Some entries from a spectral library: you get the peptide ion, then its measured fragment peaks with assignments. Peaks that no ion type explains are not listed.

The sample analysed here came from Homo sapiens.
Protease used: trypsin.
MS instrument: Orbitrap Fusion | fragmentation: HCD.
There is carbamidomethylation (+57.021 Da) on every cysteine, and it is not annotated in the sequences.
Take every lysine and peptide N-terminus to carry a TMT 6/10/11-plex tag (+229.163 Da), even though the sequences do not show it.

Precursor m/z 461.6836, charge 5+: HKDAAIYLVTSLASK
(136.08 73%) imm Y / (159.08 3%) int AS / (173.13 15%) int VT-28 / (183.11 5%) int VT-18
(185.16 7%) int LV-28 / (201.12 7%) int VT / (213.16 4%) int LV / (230.17 21%) cleaved tag
(232.16 6%) y2^2 / (249.16 8%) int IY-28 / (277.15 8%) int IY / (280.51 17%) b3^3
(304.19 7%) b4^3 / (315.21 3%) y4-18^2 / (327.87 6%) b5^3 / (376.27 35%) y1
(420.26 38%) b3^2 / (445.30 3%) y2-18 / (455.78 33%) b4^2 / (463.31 60%) y2
(473.29 3%) int KD / (491.30 86%) b5^2 / (516.33 11%) y3-18 / (534.34 46%) y3
(547.84 94%) b6^2 / (553.33 6%) b11^3 / (615.37 10%) int KDAA / (629.37 100%) b7^2
(647.42 5%) y4 / (685.91 39%) b8^2 / (716.44 4%) y5-18 / (734.46 5%) y5
(735.45 5%) b9^2 / (776.97 9%) b10-18^2 / (835.50 3%) y6
Confidence: confident